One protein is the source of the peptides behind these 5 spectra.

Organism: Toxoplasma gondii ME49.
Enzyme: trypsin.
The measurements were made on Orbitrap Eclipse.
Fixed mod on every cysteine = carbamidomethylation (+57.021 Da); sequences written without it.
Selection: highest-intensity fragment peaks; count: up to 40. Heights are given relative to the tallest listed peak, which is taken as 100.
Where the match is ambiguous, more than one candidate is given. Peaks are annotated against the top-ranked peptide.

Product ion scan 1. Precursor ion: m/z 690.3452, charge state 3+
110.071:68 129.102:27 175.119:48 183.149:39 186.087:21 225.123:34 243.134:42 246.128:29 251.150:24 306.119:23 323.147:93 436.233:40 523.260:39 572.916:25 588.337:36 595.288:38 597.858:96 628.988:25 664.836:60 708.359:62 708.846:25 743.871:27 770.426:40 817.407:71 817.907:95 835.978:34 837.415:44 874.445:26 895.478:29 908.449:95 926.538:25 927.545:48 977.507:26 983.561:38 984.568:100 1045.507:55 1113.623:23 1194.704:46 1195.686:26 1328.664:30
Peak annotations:
y1 +R	175.119
y5	595.288
y6 +I	708.359
y7 +E	837.415
y8 +A	908.449
y9 +H	1045.507
y9(2+)	523.260
y12 +PSV	1328.664
y12(2+)	664.836
y14(2+) +AS	743.871
y15(2+) +F	817.407
b2 +AN	186.087
b3 +H	323.147
b4 +L	436.233
b3-NH3	306.119
int(EI-H2O)	225.123
int(EI)	243.134
int(HL)	251.150
imm. H	110.071
y15(2+) isotope	817.907
Peptide candidates:
1. ANHLFASPSVHAEIAFSDR, very strong

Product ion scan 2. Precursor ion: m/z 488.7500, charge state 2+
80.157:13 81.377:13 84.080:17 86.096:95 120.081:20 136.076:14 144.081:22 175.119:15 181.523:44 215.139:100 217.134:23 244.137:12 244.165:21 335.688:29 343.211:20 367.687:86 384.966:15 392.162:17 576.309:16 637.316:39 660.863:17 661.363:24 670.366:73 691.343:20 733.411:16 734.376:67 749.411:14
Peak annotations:
y1 +R	175.119
y3 +PA	343.211
y5 +FM(+15.99)	637.316
y6 +P	734.376
y6(2+)	367.687
y6-CH4SO	670.366
y6-CH4SO(2+)	335.688
a2	215.139
imm. L/I	86.096
imm. F	120.081
Peptide candidates:
1. EIPFM(+15.99)PAR, very strong

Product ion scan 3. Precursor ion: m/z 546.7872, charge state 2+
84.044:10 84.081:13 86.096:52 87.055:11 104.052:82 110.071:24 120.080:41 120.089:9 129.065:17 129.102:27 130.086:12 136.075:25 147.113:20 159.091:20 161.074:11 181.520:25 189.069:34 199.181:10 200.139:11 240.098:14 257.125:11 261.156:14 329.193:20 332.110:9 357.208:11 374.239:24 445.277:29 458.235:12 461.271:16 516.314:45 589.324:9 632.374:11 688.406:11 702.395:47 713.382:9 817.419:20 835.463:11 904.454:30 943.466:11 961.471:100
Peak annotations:
y1 +K	147.113
y2 +N	261.156
y3 +L	374.239
y4 +S	461.271
y7 +FNI	835.463
y1-H2O	129.102
y1-NH3	130.086
b2-H2O	240.098
imm. E-H2O	84.044
imm. K-NH3	84.081
imm. L/I	86.096
imm. N	87.055
imm. F	120.080
Peptide candidates:
1. EQFNISLNK, very strong
Looks chimeric with: MGSDWAANLK [z=2] - b2 189.069, y4 445.277, y5 516.314, y6 702.395, y7 817.419, y8 904.454, y9 961.471

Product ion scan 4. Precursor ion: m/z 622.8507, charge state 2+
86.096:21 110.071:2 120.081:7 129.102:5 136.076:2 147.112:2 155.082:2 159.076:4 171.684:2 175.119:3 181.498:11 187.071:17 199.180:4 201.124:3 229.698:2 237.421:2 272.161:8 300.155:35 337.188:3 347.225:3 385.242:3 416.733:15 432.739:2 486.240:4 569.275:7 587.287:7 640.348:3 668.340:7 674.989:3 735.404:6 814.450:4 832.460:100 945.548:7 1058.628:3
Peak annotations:
y1 +K	147.112
y3 +TV	347.225
y7	735.404
y8 +P	832.460
y8(2+)	416.733
y9 +I	945.548
y10 +I	1058.628
b2 +GE	187.071
b3 +I	300.155
y1-H2O	129.102
y8-H2O	814.450
a2	159.076
a3	272.161
int(PG)	155.082
int(SL)	201.124
int(PGSLM)	486.240
int(PGSLMT)	587.287
imm. L/I	86.096
Peptide candidates:
1. GEIIPGSLMTVK, very strong

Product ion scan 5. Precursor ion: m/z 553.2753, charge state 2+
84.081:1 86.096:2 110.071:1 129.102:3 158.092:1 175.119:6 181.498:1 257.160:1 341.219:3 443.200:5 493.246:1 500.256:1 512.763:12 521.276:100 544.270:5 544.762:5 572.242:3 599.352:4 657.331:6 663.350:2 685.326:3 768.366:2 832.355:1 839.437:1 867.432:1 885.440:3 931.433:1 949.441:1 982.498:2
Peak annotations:
y1 +R	175.119
y5	663.350
y8 +GND	949.441
b4	443.200
b5 +E	572.242
b6 +I	685.326
b7 +M(+15.99)	832.355
b8 +V	931.433
y1-NH3	158.092
y2-NH3	257.160
y5-CH4SO	599.352
y8-CH4SO	885.440
b7-CH4SO	768.366
b8-CH4SO	867.432
a6	657.331
prec-CH4SO(2+)	521.276
prec-H2O(2+)	544.270
prec-NH3(2+)	544.762
imm. L/I	86.096
Peptide candidates:
1. RGNDEIM(+15.99)VR, very strong

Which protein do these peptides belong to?
aconitate hydratase (TGME49_226730, A0A125YJV5).

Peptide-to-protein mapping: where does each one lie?
EIPFMPAR (230-237), ANHLFASPSVHAEIAFSDR (498-516), RGNDEIMVR (872-880), EQFNISLNK (992-1000), GEIIPGSLMTVK (1001-1012).

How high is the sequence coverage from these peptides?
57/1055 residues (5%).